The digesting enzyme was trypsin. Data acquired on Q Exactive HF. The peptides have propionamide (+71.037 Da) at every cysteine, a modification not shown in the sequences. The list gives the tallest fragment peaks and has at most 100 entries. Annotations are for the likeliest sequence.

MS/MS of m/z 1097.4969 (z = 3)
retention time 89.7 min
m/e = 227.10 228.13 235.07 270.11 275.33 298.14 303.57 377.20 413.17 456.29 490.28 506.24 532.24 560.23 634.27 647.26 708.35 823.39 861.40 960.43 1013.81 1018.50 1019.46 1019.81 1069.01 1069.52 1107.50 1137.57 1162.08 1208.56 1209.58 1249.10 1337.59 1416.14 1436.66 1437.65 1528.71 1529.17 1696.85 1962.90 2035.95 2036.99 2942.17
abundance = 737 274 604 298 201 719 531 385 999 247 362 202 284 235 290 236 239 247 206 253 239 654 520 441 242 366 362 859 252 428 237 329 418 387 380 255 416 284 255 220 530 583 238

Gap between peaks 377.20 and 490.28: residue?
The spacing comes out at 113.08. That corresponds to leucine or isoleucine (L/I), residue mass 113.08.

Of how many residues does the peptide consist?
Number of residues: 27.

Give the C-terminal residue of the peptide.
Lysine, K.

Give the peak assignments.
377.20,y3 +TEK
490.28,y4 +I
708.35,y5 +W[+31.9898]
823.39,y6 +D
960.43,y7 +H
1107.50,y8 +F
1208.56,y9 +T
1337.59,y10 +E
1436.66,y11 +V
1018.50,y16 2+
1069.01,y17 2+ +T
1162.08,y18 2+ +W
1249.10,y20 2+ +SS
1528.71,y25 2+
235.07,b2 +SM[+15.9949]
298.14,internal PEA
413.17,internal PEAD
560.23,internal PEADF
647.26,internal PEADFS
1069.52,y17 2+ iso1

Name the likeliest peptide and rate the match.
SM[+15.9949]PEADFSSWTPLEFLVETFHDW[+31.9898]ITEK, probability 0.90

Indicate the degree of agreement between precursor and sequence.
Calc. m/z 1097.5007, error -3.4 ppm.

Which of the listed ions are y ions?
y3, y4, y5, y6, y7, y8, y9, y10, y11, y16, y17, y18, y20 and y25.

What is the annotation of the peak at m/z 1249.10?
The signal at m/z 1249.10 is annotated y20 2+: the last 20 residues (SSWTPLEFLVETFHDWITEK), charge 2+.

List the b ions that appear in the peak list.
b2.